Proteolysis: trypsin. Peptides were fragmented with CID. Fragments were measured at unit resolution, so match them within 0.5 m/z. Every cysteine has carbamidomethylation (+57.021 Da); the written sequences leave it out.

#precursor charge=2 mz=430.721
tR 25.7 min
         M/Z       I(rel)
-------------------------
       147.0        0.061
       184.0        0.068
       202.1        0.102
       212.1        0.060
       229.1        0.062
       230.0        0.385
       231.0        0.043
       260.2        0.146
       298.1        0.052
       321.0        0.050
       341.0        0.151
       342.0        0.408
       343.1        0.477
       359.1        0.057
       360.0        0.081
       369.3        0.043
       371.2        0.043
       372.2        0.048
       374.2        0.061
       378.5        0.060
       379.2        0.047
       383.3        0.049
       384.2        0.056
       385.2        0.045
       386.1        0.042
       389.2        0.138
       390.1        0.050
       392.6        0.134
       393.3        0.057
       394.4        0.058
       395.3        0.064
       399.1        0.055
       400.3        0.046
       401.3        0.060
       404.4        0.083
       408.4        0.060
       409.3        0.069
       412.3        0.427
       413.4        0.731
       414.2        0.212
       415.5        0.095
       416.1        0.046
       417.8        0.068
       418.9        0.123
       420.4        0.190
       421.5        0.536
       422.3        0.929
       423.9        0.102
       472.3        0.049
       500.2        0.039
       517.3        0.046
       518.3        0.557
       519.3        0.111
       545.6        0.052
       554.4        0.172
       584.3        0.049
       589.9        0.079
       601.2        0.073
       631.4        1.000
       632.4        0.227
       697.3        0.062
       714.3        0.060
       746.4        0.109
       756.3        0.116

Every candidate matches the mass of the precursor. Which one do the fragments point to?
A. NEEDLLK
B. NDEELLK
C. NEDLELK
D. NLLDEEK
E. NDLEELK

E, NDLEELK. In terms of matched b and y ions, the counts are 6 for A, 9 for B, 9 for C, 6 for D and 12 for E.

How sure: very strong
Interpreted peaks:
631.4: y5
518.3: y4
421.5: parent-H2O²⁺
343.1: b3
230.0: b2
632.4: y5 iso1
260.2: y2
389.2: y3
519.3: y4 iso1
746.4: y6
202.1: a2
601.2: b5
697.3: b6-NH3
147.0: y1
714.3: b6
212.1: b2-H2O
390.1: y3 iso1
472.3: b4
372.2: y3-NH3
371.2: y3-H2O
500.2: y4-H2O